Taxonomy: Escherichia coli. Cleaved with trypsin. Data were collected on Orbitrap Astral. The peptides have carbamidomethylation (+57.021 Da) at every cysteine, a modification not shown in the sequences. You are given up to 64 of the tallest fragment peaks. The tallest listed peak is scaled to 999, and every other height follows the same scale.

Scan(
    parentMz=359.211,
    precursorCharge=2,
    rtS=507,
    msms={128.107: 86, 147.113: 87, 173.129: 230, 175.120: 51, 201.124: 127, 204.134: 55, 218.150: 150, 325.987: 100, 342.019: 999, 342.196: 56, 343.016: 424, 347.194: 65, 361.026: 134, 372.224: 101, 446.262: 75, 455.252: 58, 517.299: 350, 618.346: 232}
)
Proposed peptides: {"VTAVEAK": "99%"}
Modified residues: none | Calculated mass: 716.4069 Da | Intensity explained: 39% | Bond coverage: 6 of 6 | From protein: Dihydrolipoyl dehydrogenase (lpdA, P0A9P2) | Location: 238-244 | Taxon: Escherichia coli | Observed mass: 716.407 Da
Identified fragments:
* 147.113 = y1+
* 218.150 = y2+
* 347.194 = y3+
* 446.262 = y4+
* 517.299 = y5+
* 618.346 = y6+
* 201.124 = b2+
* 173.129 = a2+